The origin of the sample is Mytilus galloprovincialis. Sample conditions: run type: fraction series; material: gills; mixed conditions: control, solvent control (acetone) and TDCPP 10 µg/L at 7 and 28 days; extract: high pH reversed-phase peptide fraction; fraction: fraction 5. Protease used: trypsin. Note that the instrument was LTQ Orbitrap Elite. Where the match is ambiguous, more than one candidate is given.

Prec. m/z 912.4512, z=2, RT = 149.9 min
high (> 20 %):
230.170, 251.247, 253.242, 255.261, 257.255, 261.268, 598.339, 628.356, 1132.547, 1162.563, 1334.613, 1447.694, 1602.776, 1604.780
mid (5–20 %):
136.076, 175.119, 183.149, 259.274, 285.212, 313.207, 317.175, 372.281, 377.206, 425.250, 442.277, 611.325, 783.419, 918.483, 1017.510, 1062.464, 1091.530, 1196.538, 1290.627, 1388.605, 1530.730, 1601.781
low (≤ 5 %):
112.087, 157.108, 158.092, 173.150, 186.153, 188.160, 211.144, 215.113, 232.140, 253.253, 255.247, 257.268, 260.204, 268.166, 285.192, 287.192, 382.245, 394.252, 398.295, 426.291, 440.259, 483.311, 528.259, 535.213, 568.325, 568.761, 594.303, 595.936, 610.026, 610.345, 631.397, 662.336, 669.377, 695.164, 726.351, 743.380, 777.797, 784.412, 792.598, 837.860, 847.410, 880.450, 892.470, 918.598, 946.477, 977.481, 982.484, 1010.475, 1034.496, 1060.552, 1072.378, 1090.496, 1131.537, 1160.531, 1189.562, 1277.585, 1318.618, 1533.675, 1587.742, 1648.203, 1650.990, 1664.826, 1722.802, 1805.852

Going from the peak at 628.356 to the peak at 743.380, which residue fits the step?
Gap: 115.024 | Match: aspartate (D) | Residue mass: 115.027

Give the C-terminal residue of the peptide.
Arginine [R].

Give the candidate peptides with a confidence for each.
1. (+229.16)-M(+15.99)LGDAGGYADWPIGR (confidence 0.99)

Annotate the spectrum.
y1 (175.119) | y2 (232.140) | y4 (442.277) | y5 (628.356) | y6 (743.380) | y8 (977.481) | y9 (1034.496) | y10 (1091.530) | y11 (1162.563) | y12 (1277.585) | y13 (1334.613) | y14 (1447.694) | b1 (377.206) | b4 (662.336) | b7 (847.410) | b8 (1010.475) | b10 (1196.538) | y1-H2O (157.108) | y1-NH3 (158.092) | y2-NH3 (215.113) | y4-NH3 (425.250) | y5-NH3 (611.325) | y6-NH3 (726.351) | b2-CH4SO (426.291) | b3-CH4SO (483.311) | b4-CH4SO (598.339) | b5-CH4SO (669.377) | b7-CH4SO (783.419) | b8-CH4SO (946.477) | b10-CH4SO (1132.547) | b11-CH4SO (1318.618) | a8 (982.484) | p-CH4SO++ (880.450) | int(PIG) (268.166) | imm(R-NH3) (112.087) | imm(Y) (136.076) | cleaved tag (230.170)

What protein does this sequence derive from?
Arginine kinase (MGAL_10B039074, A0A8B6G3L2), residues 210 to 224.

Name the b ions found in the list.
b1, b4, b7, b8 and b10.